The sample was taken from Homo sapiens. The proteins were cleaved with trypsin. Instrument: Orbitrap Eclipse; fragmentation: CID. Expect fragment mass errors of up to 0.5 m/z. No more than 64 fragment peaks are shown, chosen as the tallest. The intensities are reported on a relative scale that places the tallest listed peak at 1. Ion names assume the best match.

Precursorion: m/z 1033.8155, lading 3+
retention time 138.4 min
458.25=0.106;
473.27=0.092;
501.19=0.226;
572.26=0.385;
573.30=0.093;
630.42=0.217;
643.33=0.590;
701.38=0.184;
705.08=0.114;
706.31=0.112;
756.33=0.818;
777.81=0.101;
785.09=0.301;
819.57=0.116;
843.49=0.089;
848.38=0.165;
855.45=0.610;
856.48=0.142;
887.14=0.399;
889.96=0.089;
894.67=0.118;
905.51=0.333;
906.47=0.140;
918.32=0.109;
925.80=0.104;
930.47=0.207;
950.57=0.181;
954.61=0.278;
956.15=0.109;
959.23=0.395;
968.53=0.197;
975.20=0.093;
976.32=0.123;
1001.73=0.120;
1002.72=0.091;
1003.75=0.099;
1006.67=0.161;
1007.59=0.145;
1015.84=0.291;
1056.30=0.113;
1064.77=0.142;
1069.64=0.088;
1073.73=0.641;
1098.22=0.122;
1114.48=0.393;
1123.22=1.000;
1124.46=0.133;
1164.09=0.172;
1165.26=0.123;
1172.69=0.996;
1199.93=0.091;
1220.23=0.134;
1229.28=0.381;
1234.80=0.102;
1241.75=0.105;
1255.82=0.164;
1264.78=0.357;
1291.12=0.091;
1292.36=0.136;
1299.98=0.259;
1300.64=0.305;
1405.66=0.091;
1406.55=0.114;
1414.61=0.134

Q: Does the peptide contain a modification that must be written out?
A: Yes. On the peptide: acetylation on the N-terminus, oxidation on M15, carbamidomethylation on C16 and a TMTpro tag on K17.

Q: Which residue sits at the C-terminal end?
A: Arginine [R].

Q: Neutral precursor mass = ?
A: 3098.425 Da, where the mass equals 3 times (m/z − 1.00728).

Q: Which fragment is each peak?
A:
458.25  y4
573.30  y5
630.42  y6
701.38  y7
848.38  y8
905.51  y9
705.08  y11++
785.09  y12++
887.14  y14++
930.47  y15++
959.23  y16++
1073.73  y18++
1123.22  y19++
1172.69  y20++
1229.28  y21++
1264.78  y22++
501.19  b4
572.26  b5
643.33  b6
756.33  b7
855.45  b8
954.61  b9
1069.64  b10
1098.22  b18++
473.27  a4
1414.61  b25++ or y25++
856.48  b8 iso1
906.47  y9 iso1

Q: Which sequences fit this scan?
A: (ac)-DDDIAALVVDNGSGM(ox)C(cam)K(tmtpro)AGFAGDDAPR (99%)

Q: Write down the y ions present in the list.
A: y4, y5, y6, y7, y8, y9, y11, y12, y14, y15, y16, y18, y19, y20, y21 and y22.

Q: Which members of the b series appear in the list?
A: b4, b5, b6, b7, b8, b9, b10 and b18.